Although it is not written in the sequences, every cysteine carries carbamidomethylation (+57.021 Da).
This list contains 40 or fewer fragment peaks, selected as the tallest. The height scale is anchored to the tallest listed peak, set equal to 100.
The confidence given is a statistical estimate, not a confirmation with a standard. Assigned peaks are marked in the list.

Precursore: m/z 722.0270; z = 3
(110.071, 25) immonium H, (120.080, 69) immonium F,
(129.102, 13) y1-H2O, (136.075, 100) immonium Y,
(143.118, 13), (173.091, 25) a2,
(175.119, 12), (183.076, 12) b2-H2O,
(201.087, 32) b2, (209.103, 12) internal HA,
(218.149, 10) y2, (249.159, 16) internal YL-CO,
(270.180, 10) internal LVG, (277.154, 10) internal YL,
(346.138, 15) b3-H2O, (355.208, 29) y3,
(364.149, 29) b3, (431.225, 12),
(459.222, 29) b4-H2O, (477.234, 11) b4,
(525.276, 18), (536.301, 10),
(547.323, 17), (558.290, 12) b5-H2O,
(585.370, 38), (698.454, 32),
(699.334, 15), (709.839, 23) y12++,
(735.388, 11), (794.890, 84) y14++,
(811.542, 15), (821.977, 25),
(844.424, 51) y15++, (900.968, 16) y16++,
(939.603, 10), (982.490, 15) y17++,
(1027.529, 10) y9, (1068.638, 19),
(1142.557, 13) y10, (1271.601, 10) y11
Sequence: EAYLVGLFEDTNLCAIHAK (prob. 99%)
Mods: only the fixed ones; Molecular formula: C97H150N24O30S; Calculated mass: 2163.0670 Da; Mass error: -3.6 ppm; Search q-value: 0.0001; Measured neutral mass: 2163.059 Da; Order not fixed by the main ion series: E1-A2, G6-L7, T11-I16, A18-K19

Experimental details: Sample: Homo sapiens. Enzyme used for proteolysis: trypsin. Instrument: Q Exactive, HCD.